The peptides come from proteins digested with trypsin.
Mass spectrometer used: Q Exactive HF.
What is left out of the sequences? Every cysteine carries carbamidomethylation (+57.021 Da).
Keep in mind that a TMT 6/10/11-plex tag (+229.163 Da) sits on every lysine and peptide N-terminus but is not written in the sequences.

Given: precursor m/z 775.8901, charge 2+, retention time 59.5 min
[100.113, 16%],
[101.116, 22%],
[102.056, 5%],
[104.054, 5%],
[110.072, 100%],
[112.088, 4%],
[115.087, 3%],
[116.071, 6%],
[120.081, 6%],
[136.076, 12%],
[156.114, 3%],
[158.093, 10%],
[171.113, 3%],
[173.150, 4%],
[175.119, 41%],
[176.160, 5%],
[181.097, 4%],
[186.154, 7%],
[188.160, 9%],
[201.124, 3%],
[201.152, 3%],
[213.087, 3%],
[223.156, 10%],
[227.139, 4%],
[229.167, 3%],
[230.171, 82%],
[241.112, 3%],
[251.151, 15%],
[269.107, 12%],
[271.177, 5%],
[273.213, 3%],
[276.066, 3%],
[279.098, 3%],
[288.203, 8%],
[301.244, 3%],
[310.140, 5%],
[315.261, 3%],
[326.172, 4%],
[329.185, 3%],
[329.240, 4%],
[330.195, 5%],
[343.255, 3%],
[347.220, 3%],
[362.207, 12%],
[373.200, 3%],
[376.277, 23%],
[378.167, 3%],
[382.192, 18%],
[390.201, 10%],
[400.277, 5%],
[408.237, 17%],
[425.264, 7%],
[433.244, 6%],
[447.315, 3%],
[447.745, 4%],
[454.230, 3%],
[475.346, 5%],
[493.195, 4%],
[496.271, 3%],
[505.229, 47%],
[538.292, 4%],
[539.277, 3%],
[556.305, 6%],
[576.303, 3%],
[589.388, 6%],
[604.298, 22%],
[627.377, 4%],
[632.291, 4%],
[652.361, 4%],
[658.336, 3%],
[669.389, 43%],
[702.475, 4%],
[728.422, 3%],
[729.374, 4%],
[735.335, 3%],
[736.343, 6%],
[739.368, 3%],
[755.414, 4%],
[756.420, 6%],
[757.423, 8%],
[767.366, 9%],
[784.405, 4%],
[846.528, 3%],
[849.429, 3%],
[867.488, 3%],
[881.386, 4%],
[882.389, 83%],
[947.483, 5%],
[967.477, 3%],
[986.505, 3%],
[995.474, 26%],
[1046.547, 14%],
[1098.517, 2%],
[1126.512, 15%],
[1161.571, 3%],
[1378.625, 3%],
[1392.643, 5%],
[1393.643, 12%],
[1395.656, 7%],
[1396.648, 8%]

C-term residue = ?
Arginine, R.

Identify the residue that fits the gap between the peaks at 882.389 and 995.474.
Observed 113.085, residue mass 113.084, matched to leucine or isoleucine (L/I).

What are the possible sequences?
* CDVYDIMHLR (confidence 99%)

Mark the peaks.
m/z 104.054: imm M
m/z 110.072: imm H
m/z 112.088: imm R-NH3
m/z 136.076: imm Y
m/z 158.093: y1-NH3
m/z 175.119: y1
m/z 223.156: internal HL-CO
m/z 230.171: tag ion
m/z 241.112: internal MH-CO
m/z 251.151: internal HL
m/z 269.107: internal MH
m/z 271.177: y2-NH3
m/z 279.098: internal YD
m/z 288.203: y2
m/z 362.207: a1
m/z 378.167: internal DVY
m/z 382.192: internal IMH
m/z 390.201: b1
m/z 408.237: y3-NH3
m/z 425.264: y3
m/z 493.195: internal DVYD
m/z 505.229: b2
m/z 538.292: y4-H2O
m/z 539.277: y4-NH3
m/z 556.305: y4
m/z 576.303: a3
m/z 604.298: b3
m/z 632.291: b8²⁺
m/z 652.361: y5-NH3
m/z 669.389: y5
m/z 739.368: a4
m/z 767.366: b4
m/z 882.389: b5
m/z 947.483: y7
m/z 967.477: a6
m/z 995.474: b6
m/z 1046.547: y8
m/z 1098.517: a7
m/z 1126.512: b7
m/z 1161.571: y9

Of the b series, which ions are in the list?
b1, b2, b3, b4, b5, b6, b7 and b8.

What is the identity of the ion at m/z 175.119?
The ion y1 accounts for m/z 175.119: the last residue (R), charge 1+.